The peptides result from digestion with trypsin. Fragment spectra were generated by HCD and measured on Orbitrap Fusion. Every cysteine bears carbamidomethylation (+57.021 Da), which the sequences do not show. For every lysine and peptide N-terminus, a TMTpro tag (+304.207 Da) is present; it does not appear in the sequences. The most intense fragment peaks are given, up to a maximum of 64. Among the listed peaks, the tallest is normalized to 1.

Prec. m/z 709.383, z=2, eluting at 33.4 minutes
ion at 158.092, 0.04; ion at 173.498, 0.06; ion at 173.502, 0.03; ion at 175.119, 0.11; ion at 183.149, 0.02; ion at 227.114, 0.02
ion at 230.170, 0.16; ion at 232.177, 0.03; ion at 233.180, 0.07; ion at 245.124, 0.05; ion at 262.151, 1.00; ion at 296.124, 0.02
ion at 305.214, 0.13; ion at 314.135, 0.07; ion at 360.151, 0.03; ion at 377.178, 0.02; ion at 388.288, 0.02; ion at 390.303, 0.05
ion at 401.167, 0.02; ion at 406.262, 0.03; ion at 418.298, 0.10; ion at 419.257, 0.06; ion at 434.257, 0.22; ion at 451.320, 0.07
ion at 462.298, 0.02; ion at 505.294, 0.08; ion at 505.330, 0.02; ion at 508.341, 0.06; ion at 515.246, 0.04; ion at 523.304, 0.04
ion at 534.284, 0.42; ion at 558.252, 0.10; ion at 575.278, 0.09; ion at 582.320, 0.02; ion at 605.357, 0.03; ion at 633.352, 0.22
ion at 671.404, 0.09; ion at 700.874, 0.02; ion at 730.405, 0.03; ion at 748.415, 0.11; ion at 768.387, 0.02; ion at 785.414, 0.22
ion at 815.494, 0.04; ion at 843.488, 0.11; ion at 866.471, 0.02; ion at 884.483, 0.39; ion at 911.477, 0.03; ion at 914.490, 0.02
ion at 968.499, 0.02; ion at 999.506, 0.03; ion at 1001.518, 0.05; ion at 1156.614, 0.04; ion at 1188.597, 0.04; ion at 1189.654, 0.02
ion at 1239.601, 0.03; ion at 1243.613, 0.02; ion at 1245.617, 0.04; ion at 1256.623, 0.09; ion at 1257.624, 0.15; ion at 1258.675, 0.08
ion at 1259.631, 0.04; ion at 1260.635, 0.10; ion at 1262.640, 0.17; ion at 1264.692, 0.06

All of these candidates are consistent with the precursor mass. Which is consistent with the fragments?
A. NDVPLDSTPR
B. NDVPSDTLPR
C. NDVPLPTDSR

The answer is C, NDVPLPTDSR.

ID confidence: secure, 99%
Assigned peaks:
ion	m/z
y1-NH3	158.092
y1	175.119
y2-NH3	245.124
y2	262.151
int PTD-H2O	296.124
tag ion	305.214
int PTD	314.135
y3-NH3	360.151
y3	377.178
int PTDS	401.167
b1	419.257
b2	534.284
y5-NH3	558.252
y5	575.278
a3	605.357
b3	633.352
p-NH3++	700.874
b4	730.405
y7-NH3	768.387
y7	785.414
a5	815.494
b5	843.488
y8-H2O	866.471
y8	884.483
y9	999.506
b8	1156.614